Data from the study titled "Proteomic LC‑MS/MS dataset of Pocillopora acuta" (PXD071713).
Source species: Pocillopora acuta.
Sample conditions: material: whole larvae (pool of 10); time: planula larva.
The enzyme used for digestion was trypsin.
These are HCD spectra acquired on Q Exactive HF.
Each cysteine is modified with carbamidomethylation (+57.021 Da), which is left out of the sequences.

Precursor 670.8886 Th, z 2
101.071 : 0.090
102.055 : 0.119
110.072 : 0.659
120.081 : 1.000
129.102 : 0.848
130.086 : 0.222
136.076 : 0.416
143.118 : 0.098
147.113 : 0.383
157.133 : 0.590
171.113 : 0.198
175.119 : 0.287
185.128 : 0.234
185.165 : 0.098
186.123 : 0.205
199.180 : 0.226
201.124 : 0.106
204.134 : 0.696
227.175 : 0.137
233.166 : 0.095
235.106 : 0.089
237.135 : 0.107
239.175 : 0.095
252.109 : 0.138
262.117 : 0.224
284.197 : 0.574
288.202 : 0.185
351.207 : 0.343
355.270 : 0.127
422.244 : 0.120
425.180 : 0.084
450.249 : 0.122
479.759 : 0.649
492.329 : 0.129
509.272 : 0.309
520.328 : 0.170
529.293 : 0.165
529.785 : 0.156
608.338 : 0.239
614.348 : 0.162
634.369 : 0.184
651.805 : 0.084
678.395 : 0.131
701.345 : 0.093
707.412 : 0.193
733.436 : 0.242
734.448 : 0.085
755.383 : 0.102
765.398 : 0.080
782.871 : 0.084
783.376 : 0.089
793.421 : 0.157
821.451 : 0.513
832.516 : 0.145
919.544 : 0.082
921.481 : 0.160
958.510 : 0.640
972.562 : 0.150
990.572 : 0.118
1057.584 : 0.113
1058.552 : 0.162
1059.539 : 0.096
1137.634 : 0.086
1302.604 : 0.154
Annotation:
y1	147.113
y2	204.134
y3	351.207
y4	422.244
y5	509.272
y6	608.338
y7	707.412
y8	821.451
y9	958.510
y9(2+)	479.759
y10	1057.584
y10(2+)	529.293
y12(2+)	614.348
b2	171.113
b3	284.197
b5	520.328
b6	634.369
b7	733.436
b8	832.516
b9	919.544
b10	990.572
b11	1137.634
y1-H2O	129.102
y1-NH3	130.086
y2-H2O	186.123
b10-H2O	972.562
a2	143.118
a5	492.329
int. VH	237.135
int. HN	252.109
int. VHNV	450.249
Imm-H	110.072
Imm-F	120.081
Leading candidate: LGLVHNVVSAFGK [0.99]
Modified residues: none | Precursor error: +1.1 ppm | Bond coverage: 12 of 12 | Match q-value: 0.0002 | Protein: ATP synthase peripheral stalk subunit OSCP, mitochondrial (pdam_00007321, A0A3M6V1H2) | Location: 124-136 | Residues the ladder does not order: none
Likely also present: AIFNYVDEHQDLYVQR (3+), giving y1 175.119, b2 185.128, y5 678.395, y6 793.421, y7 921.481, y10 1302.604